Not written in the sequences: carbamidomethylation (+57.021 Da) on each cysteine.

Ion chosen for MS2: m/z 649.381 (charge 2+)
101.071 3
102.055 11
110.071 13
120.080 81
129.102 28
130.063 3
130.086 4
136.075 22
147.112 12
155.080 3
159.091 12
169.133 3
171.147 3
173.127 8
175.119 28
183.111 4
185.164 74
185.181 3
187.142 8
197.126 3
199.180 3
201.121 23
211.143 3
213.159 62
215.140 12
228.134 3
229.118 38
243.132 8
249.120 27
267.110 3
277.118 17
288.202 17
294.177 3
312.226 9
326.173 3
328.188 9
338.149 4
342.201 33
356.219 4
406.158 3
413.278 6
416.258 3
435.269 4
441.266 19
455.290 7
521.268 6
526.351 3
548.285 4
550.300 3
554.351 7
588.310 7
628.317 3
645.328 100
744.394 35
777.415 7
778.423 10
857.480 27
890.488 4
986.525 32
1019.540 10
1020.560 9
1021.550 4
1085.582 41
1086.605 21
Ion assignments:
175.12  y1 +R
288.20  y2 +I
548.29  y4 +ME
645.33  y5 +P
744.39  y6 +V
857.48  y7 +L
986.53  y8 +E
1085.58  y9 +V
213.16  b2 +LV
312.23  b3 +V
441.27  b4 +E
554.35  b5 +L
628.32  y5-NH3
185.16  a2
526.35  a5
169.13  int VP-CO
197.13  int VP
201.12  int VE-CO
229.12  int VE
243.13  int EL
342.20  int VEL
102.06  Imm-E
Ranking: {"LVVELVPMEIR": "99%"}
PTMs: none; Elemental formula: C59H104N14O16S; Calculated mass: 1296.7475 Da; Intensity explained: 59%
Further peaks fit a co-eluting peptide: FEELNIDLFR, 2+, precursor 648.33. Ions: b2 277.12, b3 406.16, y3 435.27, y6 777.42, y8 1019.54

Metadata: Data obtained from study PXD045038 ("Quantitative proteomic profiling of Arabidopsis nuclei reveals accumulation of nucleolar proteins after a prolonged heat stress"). Derived from Arabidopsis thaliana. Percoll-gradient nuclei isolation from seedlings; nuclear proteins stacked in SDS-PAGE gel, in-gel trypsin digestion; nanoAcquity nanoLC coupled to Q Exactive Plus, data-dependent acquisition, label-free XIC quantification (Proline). Protease used: trypsin. Analysis was carried out on Q Exactive Plus.